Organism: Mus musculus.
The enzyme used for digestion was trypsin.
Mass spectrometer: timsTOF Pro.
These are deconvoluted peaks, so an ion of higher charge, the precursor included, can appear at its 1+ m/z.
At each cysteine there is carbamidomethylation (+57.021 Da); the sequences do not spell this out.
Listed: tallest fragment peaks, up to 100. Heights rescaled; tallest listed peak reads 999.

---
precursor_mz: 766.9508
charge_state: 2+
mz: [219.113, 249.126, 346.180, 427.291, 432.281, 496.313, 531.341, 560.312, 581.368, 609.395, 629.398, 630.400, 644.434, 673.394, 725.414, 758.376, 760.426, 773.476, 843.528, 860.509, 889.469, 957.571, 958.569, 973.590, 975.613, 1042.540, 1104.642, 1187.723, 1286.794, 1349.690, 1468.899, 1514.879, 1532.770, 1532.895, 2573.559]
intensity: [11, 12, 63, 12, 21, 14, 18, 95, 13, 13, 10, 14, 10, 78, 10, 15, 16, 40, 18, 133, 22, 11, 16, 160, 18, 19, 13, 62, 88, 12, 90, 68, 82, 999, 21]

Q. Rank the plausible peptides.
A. M[Oxidation]VVK[hydroxyisobutyryl]LSEIVTLAK
Confidence: 0.90

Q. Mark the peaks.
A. 432.281: y4 | 644.434: y6 | 773.476: y7 | 860.509: y8 | 973.590: y9 | 1187.723: y10 | 1286.794: y11 | 346.180: b3 | 560.312: b4 | 673.394: b5 | 760.426: b6 | 889.469: b7 | 496.313: b4-64 | 609.395: b5-64 | 219.113: a2 | 1532.895: p | 427.291: internal VK[hydroxyisobutyryl]L

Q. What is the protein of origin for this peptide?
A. Succinate--CoA ligase [ADP-forming] subunit beta, mitochondrial (Sucla2, Q9Z2I9), residues 439 to 451.